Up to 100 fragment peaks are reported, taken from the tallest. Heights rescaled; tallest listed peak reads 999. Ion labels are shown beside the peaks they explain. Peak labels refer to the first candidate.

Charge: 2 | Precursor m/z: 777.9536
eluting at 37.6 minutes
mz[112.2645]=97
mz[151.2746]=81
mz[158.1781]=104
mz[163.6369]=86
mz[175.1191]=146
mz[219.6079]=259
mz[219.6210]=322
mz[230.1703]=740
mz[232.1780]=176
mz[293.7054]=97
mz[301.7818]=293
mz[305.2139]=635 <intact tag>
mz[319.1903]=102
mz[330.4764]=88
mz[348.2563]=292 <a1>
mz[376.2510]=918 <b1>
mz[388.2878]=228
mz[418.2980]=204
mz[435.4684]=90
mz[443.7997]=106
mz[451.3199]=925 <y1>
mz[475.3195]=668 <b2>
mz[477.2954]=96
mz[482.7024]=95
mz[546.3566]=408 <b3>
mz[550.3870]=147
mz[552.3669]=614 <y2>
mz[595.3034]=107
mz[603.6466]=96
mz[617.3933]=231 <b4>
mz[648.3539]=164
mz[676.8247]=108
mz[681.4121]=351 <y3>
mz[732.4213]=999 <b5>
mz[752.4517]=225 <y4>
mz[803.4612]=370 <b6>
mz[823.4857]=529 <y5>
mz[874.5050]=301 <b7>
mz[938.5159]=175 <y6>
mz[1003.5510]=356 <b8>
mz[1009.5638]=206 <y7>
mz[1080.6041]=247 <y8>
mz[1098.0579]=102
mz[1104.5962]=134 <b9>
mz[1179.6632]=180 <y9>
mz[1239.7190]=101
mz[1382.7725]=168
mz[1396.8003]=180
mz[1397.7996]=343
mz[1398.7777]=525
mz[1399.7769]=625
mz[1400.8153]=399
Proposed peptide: (+304.21)-AVAADAAETK(+304.21)
Est. probability: 0.99
Mods: a TMTpro tag on the N-terminus and a TMTpro tag on K10
Calculated monoisotopic mass: 1553.8910 Da
Mass error: +1.0 ppm
Intensity explained: 58%
Cleavages seen: 9 of 9
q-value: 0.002
Taxon: Arabidopsis thaliana
Observed mass: 1553.893 Da
Peptide ends: one end was not made by the enzyme
Order taken from the database: none

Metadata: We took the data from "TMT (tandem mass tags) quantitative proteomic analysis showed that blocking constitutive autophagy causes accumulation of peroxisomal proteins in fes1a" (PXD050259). Sample origin: Arabidopsis thaliana. The sample: material: seedlings; medium: MS solid medium. The protein sample was treated with trypsin for digestion. The instrument in this experiment was Q Exactive HF; ions were fragmented by HCD.